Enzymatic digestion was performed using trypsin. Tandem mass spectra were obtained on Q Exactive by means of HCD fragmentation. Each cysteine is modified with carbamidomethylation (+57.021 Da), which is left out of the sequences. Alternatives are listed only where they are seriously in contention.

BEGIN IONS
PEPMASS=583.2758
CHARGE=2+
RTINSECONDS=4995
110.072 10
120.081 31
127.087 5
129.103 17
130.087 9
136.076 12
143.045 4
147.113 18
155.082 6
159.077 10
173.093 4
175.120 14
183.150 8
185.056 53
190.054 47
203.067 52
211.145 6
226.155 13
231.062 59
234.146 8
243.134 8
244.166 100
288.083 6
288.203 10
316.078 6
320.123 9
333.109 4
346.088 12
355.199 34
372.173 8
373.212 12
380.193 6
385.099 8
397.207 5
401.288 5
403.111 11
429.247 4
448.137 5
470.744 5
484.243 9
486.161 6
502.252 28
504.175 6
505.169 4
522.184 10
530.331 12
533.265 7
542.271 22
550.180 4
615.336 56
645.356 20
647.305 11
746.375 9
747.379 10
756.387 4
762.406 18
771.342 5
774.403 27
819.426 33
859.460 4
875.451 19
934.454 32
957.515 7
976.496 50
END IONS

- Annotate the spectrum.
  976.496 [y8], 190.054 [b1], 774.403 [y6], 645.356 [y5], 875.451 [y7], 175.120 [y1], 530.331 [y4], 288.203 [y2], 401.288 [y3], 756.387 [y6-H2O]

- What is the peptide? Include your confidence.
  [+42.0106]-M[+15.9949]TTEDEIIR (confident, 99%)
Probably mixed in: AYHTQTSPLVSYYSK, 3+, precursor 582.29. Ions: 147.113 [y1], 234.146 [y2], 397.207 [y3], 647.305 [y5], 746.375 [y6], 859.460 [y7]